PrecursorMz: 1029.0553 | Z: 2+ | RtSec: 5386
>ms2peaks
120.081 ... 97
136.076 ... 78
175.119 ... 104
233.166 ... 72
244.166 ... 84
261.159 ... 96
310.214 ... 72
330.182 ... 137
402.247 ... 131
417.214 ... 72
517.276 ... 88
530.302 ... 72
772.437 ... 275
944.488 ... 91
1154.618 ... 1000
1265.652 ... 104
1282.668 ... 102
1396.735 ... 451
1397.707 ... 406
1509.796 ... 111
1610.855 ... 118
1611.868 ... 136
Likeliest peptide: LFSVTINQPLGDAAIDNLR [99%]
Modifications: none | Elemental formula: C91H149N25O29 | Monoisotopic mass: 2056.0953 Da | Bonds covered: 11 of 18 | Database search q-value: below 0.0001
Labelled peaks: 120.081 Imm-F; 175.119 y1; 233.166 a2; 261.159 b2; 330.182 b3-H2O; 402.247 y3; 517.276 y4; 530.302 b5-H2O; 772.437 y7; 944.488 y9; 1154.618 y11; 1265.652 y12-NH3; 1282.668 y12; 1396.735 y13; 1509.796 y14; 1610.855 y15; 1611.868 y15 M+1

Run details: Material from Solanum lycopersicum was analysed. The peptides result from digestion with trypsin. Instrument for these spectra: Q Exactive.